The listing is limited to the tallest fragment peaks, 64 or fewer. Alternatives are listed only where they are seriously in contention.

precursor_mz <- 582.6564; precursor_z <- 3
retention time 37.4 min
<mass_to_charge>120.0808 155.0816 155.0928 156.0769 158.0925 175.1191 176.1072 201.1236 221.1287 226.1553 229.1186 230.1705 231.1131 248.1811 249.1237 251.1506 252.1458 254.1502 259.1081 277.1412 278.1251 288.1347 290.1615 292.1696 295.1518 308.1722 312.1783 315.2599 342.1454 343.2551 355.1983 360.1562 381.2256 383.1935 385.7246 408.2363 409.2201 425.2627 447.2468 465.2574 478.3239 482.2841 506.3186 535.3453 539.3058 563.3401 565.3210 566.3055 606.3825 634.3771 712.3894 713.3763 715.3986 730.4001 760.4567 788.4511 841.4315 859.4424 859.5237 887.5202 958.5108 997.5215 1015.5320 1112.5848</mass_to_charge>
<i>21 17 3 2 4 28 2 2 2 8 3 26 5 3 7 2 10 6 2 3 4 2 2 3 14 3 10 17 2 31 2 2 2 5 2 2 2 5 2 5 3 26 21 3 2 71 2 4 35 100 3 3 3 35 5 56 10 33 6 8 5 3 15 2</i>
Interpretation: [+229.1629]-IYGAPGVEFTGLHR, probability 99%
PTMs: a TMT 6/10/11-plex tag on the N-terminus; Error: +0.6 ppm; Share of listed intensity explained: 92%; From protein: Lethal(2) giant larvae protein homolog 1 (Llgl1, Q8K4K5); Taxon: Rattus norvegicus; Stretches of unproven order: none
Peak identities:
175.1191: y1
312.1783: y2
425.2627: y3
482.2841: y4
292.1696: y5^2+
730.4001: y6
859.4424: y7
958.5108: y8
1015.5320: y9
1112.5848: y10
343.2551: b1
506.3186: b2
563.3401: b3
634.3771: b4
788.4511: b6
887.5202: b7
158.0925: y1-17
295.1518: y2-17
408.2363: y3-17
465.2574: y4-17
565.3210: y5-18
566.3055: y5-17
712.3894: y6-18
713.3763: y6-17
841.4315: y7-18
997.5215: y9-18
315.2599: a1
478.3239: a2
535.3453: a3
606.3825: a4
760.4567: a6
859.5237: a7
155.0816: internal-PG
201.1236: internal-VE-28
221.1287: internal-FT-28
229.1186: internal-VE
231.1131: internal-FT-18
249.1237: internal-FT
251.1506: internal-LH
254.1502: internal-PGV
308.1722: internal-GLH
383.1935: internal-PGVE
409.2201: internal-TGLH
120.0808: Imm-F
230.1705: tag ion

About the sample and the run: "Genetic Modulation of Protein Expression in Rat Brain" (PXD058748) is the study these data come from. Sample organism: Rattus norvegicus. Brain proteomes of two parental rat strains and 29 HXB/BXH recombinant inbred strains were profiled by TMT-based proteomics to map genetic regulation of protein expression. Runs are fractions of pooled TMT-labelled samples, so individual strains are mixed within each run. Conditions of this sample: material: whole brain. The digesting enzyme was trypsin. Run on Orbitrap Fusion, fragmented with HCD.